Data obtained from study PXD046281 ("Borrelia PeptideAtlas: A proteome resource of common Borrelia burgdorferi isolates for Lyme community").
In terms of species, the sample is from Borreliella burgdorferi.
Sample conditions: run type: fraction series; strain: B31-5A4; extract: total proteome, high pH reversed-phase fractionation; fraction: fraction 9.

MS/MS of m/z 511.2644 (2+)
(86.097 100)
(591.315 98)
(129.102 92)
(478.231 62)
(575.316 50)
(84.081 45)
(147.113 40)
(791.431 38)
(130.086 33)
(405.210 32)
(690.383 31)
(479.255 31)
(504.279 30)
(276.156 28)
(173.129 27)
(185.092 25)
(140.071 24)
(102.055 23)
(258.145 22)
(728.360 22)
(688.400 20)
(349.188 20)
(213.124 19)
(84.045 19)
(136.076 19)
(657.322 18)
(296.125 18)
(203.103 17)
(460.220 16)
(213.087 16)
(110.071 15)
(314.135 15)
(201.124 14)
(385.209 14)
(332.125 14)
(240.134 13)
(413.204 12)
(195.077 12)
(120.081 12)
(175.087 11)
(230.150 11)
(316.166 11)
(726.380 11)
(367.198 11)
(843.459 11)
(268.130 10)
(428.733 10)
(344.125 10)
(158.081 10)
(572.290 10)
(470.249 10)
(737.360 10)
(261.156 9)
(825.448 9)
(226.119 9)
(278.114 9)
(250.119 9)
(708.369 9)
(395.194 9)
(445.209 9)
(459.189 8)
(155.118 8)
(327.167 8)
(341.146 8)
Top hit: ETTVIW[Oxidation]EK
How sure: 99%
Mods: oxidation on W6 | Chemical formula: C46H72N10O16 | Monoisotopic mass: 1020.5128 Da | Error: +1.4 ppm | Explained intensity: 57% | Observed mass: 1020.514 Da | Order not shown by the fragments: E1-T2
Peak identities: 84.045 [Imm-E-18] | 84.081 [Imm-K-17] | 86.097 [Imm-L/I] | 102.055 [a1] | 129.102 [y1-18] | 130.086 [y1-17] | 147.113 [y1] | 173.129 [internal TV-28] | 201.124 [internal TV] | 203.103 [a2] | 213.087 [b2-18] | 258.145 [y2-18] | 276.156 [y2] | 314.135 [b3-18] | 316.166 [internal IW[Oxidation]] | 332.125 [internal W[Oxidation]E] | 413.204 [b4-18] | 445.209 [internal IW[Oxidation]E] | 460.220 [y3-18] | 478.231 [y3] | 591.315 [y4] | 690.383 [y5] | 728.360 [b6-18] | 791.431 [y6]